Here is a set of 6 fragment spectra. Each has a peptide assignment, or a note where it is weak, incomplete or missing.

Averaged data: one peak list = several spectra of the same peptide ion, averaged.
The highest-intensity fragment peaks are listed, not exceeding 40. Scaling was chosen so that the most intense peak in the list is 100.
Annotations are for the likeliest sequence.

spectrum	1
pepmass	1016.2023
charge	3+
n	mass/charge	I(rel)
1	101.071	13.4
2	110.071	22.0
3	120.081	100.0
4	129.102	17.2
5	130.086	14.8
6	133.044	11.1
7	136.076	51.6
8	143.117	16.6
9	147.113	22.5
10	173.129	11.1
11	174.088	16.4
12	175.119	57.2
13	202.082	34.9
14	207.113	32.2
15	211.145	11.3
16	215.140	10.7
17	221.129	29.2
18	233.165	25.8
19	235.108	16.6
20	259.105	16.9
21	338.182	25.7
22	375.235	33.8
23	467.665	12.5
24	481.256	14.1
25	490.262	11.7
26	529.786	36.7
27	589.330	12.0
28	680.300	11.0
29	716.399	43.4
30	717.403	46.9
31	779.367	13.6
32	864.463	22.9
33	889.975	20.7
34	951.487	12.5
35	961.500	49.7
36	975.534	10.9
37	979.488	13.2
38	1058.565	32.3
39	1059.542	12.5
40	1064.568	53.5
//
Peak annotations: y1 at 175.119, y3 at 375.235, y4 at 490.262, y5 at 589.330, y7 at 864.463, y8²⁺ at 481.256, y9 at 1058.565, y9²⁺ at 529.786, y20²⁺ at 1064.568, int(NS-CO) at 174.088, int(NS) at 202.082, int(LP) at 211.145, int(NSG) at 259.105, immonium Q at 101.071, immonium F at 120.081
Shortlist:
* M(ox)QALM(ox)RRNSGLASQVISLPPFQVDLSR (90%)
Share of listed intensity explained: 46%; Cleavages seen: 8 of 26; Protein: Transcriptional regulatory protein PhoP (phoP, P23836); Position in protein: 112-138; Stretches of unproven order: M1-R7, N8-L18, F21-Q22, L25-S26

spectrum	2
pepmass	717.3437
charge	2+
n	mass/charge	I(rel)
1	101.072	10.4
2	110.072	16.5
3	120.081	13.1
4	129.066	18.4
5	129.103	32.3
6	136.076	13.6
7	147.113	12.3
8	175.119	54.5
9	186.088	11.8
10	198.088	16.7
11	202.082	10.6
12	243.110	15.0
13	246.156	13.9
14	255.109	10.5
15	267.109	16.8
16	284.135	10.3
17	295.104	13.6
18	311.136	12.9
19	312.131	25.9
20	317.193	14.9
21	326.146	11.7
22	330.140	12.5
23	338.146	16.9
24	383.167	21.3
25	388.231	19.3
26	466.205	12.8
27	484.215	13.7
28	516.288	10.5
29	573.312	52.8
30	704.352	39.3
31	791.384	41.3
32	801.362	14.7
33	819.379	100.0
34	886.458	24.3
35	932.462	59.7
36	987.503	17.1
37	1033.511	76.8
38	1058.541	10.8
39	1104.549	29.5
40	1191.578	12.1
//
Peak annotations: y1 at 175.119, y2 at 246.156, y3 at 317.193, y4 at 388.231, y5 at 516.288, y6 at 573.312, y7 at 704.352, y8 at 819.379, y9 at 932.462, y10 at 1033.511, y11 at 1104.549, y12 at 1191.578, b2 at 129.066, b3 at 186.088, b4 at 243.110, b5 at 330.140, y8-H2O at 801.362, b5-H2O at 312.131, b6-H2O at 383.167, b7-H2O at 484.215, a2 at 101.072, int(GGS) at 202.082
Shortlist:
* AGGGSATLS(fo)MGQAAAR (99%)
Share of listed intensity explained: 68%; Cleavages seen: 14 of 15; Protein: Malate dehydrogenase (mdh, P61889); Position in protein: 218-233; Stretches of unproven order: A1-G2

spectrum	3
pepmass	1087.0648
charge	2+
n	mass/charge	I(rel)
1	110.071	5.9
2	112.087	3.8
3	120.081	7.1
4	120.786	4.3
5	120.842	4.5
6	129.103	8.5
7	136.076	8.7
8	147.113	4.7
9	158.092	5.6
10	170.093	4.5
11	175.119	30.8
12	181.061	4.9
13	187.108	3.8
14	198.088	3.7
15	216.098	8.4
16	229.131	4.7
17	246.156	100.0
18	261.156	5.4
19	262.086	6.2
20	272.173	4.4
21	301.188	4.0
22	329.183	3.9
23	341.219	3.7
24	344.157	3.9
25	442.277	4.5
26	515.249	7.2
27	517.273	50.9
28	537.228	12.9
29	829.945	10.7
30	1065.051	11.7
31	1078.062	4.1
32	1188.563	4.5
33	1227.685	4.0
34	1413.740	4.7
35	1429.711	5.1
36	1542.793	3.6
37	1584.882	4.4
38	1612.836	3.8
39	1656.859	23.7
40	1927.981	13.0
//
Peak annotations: y1 at 175.119, y2 at 246.156, y5 at 517.273, b3 at 216.098, b4 at 329.183, b6 at 537.228, b18 at 1656.859, b21 at 1927.981, y1-NH3 at 158.092, y2-NH3 at 229.131, y3-NH3 at 344.157, b3-H2O at 198.088, a4 at 301.188, precursor-H2O²⁺ at 1078.062, int(VIGA) at 341.219, immonium R-NH3 at 112.087
Shortlist:
* TGGLADVIGALPAAQIADGVDAR with a sodium ion in place of a proton (+21.982 Da); the site is not settled (90%)
Protein: Glycogen synthase (glgA, P0A6U8); Position in protein: 16-38

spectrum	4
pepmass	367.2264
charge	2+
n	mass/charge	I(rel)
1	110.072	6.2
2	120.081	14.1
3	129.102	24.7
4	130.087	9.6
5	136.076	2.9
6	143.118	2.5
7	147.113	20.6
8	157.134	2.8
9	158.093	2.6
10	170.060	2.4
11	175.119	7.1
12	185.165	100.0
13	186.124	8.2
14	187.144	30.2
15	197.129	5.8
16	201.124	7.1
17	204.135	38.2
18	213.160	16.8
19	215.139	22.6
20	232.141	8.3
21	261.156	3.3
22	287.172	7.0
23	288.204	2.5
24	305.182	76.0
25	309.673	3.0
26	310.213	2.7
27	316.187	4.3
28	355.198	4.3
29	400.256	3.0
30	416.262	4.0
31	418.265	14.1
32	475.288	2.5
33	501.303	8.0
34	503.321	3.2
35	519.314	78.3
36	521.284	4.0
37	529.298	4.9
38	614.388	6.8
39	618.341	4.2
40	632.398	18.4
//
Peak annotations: y1 at 147.113, y3 at 305.182, y4 at 418.265, y5 at 519.314, y6 at 632.398, b2 at 215.139, b3 at 316.187, y1-H2O at 129.102, y1-NH3 at 130.087, y2-NH3 at 201.124, y3-H2O at 287.172, y4-H2O at 400.256, y5-H2O at 501.303, y6-H2O at 614.388, b2-H2O at 197.129, a2 at 187.144
Shortlist:
* TLTLSAK (99%)
Share of listed intensity explained: 57%; Cleavages seen: 5 of 6; Protein: UPF0047 protein YjbQ (yjbQ, P0AF48); Position in protein: 6-12; Stretches of unproven order: S5-A6

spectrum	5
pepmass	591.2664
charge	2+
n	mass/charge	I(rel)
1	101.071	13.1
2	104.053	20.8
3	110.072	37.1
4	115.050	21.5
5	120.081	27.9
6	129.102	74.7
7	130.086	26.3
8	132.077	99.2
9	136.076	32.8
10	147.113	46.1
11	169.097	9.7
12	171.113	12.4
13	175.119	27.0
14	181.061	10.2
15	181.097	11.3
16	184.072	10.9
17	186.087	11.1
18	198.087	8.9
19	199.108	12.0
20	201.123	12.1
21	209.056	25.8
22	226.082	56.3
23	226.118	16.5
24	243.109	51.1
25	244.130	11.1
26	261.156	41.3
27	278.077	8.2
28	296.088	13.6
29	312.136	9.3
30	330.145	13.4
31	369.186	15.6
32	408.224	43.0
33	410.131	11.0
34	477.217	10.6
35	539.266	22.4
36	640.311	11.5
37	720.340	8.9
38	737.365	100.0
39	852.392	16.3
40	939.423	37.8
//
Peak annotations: y1 at 147.113, y2 at 261.156, y3 at 408.224, y4 at 539.266, y5 at 640.311, y6 at 737.365, y6²⁺ at 369.186, y7 at 852.392, y8 at 939.423, b2 at 243.109, y1-H2O at 129.102, y1-NH3 at 130.086, y2-NH3 at 244.130, y6-NH3 at 720.340, b2-NH3 at 226.082, int(PT-CO) at 171.113, int(PT-H2O) at 181.097, int(PT) at 199.108, int(PTM-H2O) at 312.136, int(PTM) at 330.145, int(PTMF) at 477.217, immonium Q at 101.071, immonium M at 104.053, immonium F at 120.081
Shortlist:
* NQSDPTMFNK (70%)
* NQSN(deam)PTMFNK (20%)

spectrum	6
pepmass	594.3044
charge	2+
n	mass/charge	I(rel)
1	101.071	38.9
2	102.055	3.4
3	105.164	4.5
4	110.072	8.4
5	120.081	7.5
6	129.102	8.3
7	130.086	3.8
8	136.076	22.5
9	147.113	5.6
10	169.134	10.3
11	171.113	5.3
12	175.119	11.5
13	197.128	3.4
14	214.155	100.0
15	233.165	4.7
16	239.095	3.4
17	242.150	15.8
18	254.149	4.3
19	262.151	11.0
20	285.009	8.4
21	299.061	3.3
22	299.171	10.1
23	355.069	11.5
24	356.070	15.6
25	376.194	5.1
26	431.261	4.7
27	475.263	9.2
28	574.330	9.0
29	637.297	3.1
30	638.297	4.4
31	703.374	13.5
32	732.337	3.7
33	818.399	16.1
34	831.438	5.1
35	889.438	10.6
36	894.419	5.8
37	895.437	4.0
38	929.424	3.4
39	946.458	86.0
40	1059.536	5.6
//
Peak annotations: y1 at 175.119, y2 at 262.151, y3 at 376.194, y4 at 475.263, y5 at 574.330, y6 at 703.374, y7 at 818.399, y8 at 889.438, y9 at 946.458, y10 at 1059.536, b2 at 242.150, b3 at 299.171, y9-NH3 at 929.424, a1 at 101.071, a2 at 214.155, int(LG) at 171.113, immonium E at 102.055
Shortlist:
* (cam)-ALGADEVVNSR (99%)
Share of listed intensity explained: 69%; Cleavages seen: 10 of 10; Protein: Aldehyde reductase YahK (yahK, P75691); Position in protein: 216-226; Stretches of unproven order: none

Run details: The analysed material came from Escherichia coli. Precursor fragmentation: HCD.